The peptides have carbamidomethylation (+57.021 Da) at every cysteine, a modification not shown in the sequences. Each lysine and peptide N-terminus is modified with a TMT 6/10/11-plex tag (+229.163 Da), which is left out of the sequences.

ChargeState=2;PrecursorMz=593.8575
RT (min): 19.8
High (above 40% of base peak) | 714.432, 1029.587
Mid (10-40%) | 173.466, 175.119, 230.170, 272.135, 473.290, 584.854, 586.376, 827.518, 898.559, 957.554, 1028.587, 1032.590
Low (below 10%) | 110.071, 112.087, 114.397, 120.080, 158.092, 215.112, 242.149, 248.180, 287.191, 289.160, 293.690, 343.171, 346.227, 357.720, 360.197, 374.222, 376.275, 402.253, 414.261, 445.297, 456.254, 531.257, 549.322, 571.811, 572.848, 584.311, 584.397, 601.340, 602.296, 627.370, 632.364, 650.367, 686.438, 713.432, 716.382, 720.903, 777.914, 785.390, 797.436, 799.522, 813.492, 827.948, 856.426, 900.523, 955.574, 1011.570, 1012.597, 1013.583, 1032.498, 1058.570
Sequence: GSVLQLAGGR
Match confidence: almost certain
Other possibilities: -
Error: -2.4 ppm
Intensity explained: 51%
Protein: Gylcosyl hydrolase 115 C-terminal domain-containing protein (CTHT_0018210, G0S2R7)
Neutral mass: 1185.700 Da
Peak assignments:
- 112.087: imm R-NH3
- 158.092: y1-NH3+
- 175.119: y1+
- 215.112: y2-NH3+
- 230.170: intact tag
- 242.149: internal LQ
- 272.135: y3-NH3+
- 287.191: b1+
- 289.160: y3+
- 343.171: y4-NH3+
- 346.227: a2+
- 360.197: y4+
- 374.222: b2+
- 445.297: a3+
- 456.254: y5-NH3+
- 473.290: b3+
- 584.311: y6-NH3+
- 584.854: precursor-H2O++
- 586.376: b4+
- 601.340: y6+
- 686.438: a5+
- 714.432: b5+
- 799.522: a6+
- 813.492: y8+
- 827.518: b6+
- 898.559: b7+
- 900.523: y9+
- 955.574: b8+
- 1012.597: b9+
Probably co-isolated: TAFTFTNR, 2+, precursor 593.82. Ions: b2+ 402.253, b3+ 549.322, b4+ 650.367, y6+ 785.390, b5+ 797.436, y7+ 856.426

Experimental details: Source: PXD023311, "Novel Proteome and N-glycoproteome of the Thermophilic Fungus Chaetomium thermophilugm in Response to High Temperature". Origin (species): Thermochaetoides thermophila. The protease used was trypsin. Fragmentation: HCD; instrument: Q Exactive Plus.